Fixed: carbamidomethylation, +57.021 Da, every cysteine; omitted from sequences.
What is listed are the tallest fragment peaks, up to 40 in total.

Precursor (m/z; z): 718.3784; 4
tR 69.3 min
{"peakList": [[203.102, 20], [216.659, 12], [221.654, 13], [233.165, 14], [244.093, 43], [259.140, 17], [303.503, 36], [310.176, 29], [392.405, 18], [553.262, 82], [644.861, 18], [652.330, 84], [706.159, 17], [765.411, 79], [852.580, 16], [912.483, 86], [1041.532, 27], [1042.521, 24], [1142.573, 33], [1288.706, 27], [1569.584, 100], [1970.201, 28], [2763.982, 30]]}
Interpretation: RFNRYPLIIDPSGQATEFLVNEYK
Probability: 90%
Modified residues: none | Molecular formula: C132H200N34O38 | Theoretical neutral mass: 2869.4763 Da | Matched intensity: 59%
Peak annotations:
y2	310.176
y4	553.262
y5	652.330
y6	765.411
y7	912.483
y8	1041.532
y9	1142.573
b10	1288.706
b10++	644.861
internal NE	244.093

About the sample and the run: The sample derives from Schistosoma mansoni. Recorded for this sample: material: esophageal fragment; time: adult, 45 days after mouse infection. Protein digestion was performed with trypsin.